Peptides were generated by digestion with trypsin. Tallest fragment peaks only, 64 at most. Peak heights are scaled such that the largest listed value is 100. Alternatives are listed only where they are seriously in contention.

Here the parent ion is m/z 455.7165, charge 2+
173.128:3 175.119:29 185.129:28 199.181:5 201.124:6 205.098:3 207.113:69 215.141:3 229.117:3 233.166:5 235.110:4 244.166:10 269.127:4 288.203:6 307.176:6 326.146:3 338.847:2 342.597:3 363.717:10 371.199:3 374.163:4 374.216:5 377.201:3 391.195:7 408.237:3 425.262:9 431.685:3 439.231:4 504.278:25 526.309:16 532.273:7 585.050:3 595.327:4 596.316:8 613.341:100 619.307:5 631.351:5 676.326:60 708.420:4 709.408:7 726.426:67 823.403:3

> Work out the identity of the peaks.
y1	175.12
a2	207.11
b2	235.11
y3-NH3	374.16
y3	391.20
y4	504.28
y5	619.31
y6	676.33
y7	823.40

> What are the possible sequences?
#1 SFGDISER	near certain, 99%
Apparently also in the isolation window: ALISTHLR (2+), giving b2 185.13, y2 288.20, y3 425.26, y4 526.31, y5 613.34, y6 726.43